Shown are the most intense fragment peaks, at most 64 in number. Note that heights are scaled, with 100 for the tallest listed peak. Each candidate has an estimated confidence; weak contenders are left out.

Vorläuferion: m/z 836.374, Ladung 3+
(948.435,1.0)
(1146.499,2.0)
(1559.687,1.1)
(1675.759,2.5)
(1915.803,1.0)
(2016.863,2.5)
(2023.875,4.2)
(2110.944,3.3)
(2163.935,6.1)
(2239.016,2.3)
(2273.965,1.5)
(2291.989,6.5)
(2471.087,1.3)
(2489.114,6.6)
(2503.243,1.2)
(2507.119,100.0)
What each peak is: 948.435 y8, 1915.803 y17, 2016.863 y18, 2163.935 y19, 2291.989 y20, 1146.499 y20++, 1559.687 b14, 2023.875 b18, 2110.944 b19, 2239.016 b20, 2273.965 y20-H2O, 2507.119 parent
Proposed sequence: SKQFTSSTSYNRGDSTFESKSY (confidence 90%)
Formula: C107H159N29O41; Intensity explained: 92%; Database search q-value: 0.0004; From protein: Fibrinogen alpha chain (FGA, P02671); Residues: 580-601; Measured neutral mass: 2506.100 Da

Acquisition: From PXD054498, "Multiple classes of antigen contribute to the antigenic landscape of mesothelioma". The sample analysed here came from Homo sapiens. Conditions of this sample: material: pleural effusion cells; clinical group: epithelioid malignant pleural mesothelioma; extract: HLA class I peptides (W6/32 immunoprecipitation). Measurement was carried out with no protease digestion. Note that the instrument was Bruker Daltonics timsTOF series.